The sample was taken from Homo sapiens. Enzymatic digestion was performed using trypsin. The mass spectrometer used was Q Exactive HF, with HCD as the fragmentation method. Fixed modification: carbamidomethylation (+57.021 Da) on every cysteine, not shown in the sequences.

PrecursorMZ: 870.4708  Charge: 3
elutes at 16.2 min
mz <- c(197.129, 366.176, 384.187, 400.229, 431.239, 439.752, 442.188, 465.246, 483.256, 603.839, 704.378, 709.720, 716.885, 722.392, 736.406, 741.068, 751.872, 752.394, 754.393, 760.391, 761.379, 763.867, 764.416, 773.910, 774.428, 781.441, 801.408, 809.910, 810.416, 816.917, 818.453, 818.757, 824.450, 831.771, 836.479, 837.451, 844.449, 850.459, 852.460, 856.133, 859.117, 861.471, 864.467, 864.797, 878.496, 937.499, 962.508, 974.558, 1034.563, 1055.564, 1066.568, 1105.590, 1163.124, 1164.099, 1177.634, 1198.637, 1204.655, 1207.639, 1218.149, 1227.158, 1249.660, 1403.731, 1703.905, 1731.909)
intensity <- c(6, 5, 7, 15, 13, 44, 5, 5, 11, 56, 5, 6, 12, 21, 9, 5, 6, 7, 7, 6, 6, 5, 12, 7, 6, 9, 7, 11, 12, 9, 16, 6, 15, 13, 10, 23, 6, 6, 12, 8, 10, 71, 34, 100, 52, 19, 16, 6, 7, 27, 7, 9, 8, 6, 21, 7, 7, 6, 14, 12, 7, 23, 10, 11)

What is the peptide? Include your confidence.
VPASQPRPESKPESQIPPQRPQR [0.99]

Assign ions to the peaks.
mz,ion
197.13,b2
384.19,internal-PASQ
400.23,y3
431.24,y7-NH3(2+)
439.75,y7(2+)
465.25,b5-H2O
483.26,b5
603.84,y10(2+)
716.89,y12(2+)
736.41,b7
764.42,y6-NH3
781.44,y6
801.41,b15-NH3(2+)
809.91,b15(2+)
810.42,b15(2+) isotope
824.45,y14(2+)
837.45,y22(3+)
861.47,y7-NH3
864.47,precursor-H2O(3+)
864.80,precursor-NH3(3+)
878.50,y7
937.50,y16(2+)
962.51,b9
974.56,y8-NH3
1055.56,y18-NH3(2+)
1105.59,b20(2+)
1177.63,b11
1198.64,y21-NH3(2+)
1218.15,b22(2+)
1403.73,b13
1703.91,a16
1731.91,b16